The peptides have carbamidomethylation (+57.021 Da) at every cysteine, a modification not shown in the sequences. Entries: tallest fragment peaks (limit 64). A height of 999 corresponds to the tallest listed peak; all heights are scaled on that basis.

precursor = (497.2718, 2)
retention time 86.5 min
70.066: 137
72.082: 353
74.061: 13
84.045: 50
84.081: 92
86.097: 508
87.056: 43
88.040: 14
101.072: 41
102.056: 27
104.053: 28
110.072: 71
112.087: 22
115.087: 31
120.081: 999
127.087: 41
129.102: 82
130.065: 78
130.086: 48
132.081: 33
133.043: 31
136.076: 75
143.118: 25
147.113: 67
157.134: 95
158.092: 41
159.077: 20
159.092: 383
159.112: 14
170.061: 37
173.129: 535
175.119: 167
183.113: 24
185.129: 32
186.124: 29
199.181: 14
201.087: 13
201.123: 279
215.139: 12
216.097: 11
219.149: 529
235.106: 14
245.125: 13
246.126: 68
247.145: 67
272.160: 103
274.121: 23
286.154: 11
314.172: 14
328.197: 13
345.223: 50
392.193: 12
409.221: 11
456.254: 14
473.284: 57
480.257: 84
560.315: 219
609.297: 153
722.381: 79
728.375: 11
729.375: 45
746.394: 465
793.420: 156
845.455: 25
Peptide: SLAIEAFSR (0.99)
Mods: none; Theoretical neutral mass: 992.5291 Da; Mass error: -0.0 ppm; Matched intensity: 50%; Bond coverage: 6 of 8; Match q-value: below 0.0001; Stretches of unproven order: S1-L2, F7-S8
Peak labels: y1 = 175.119, y3 = 409.221, y4 = 480.257, y5 = 609.297, y6 = 722.381, y7 = 793.420, b2 = 201.123, b3 = 272.160, y1-NH3 = 158.092, y2-NH3 = 245.125, y3-NH3 = 392.193, b2-H2O = 183.113, a2 = 173.129, int. LA-CO = 157.134, int. LA = 185.129, int. EA = 201.087, int. FS = 235.106, int. AIE = 314.172, imm(E-H2O) = 84.045, imm(L/I) = 86.097, imm(E) = 102.056, imm(R-NH3) = 112.087, imm(F) = 120.081
Likely co-fragmented peptide: FVWSQGIR [z=2] - b2 = 247.145, y3 = 345.223, y4 = 473.284, y5 = 560.315, y6 = 746.394

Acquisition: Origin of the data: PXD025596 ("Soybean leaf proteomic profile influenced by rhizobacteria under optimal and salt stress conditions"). Material from Glycine max was analysed. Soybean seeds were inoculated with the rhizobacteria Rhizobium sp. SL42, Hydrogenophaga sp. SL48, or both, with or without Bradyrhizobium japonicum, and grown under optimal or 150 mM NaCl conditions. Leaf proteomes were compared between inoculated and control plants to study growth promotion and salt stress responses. Conditions of this sample: material: leaf; setting: growth chamber, vermiculite; time: 28 days after planting. Protease for the digest: trypsin. Spectra from Q Exactive HF.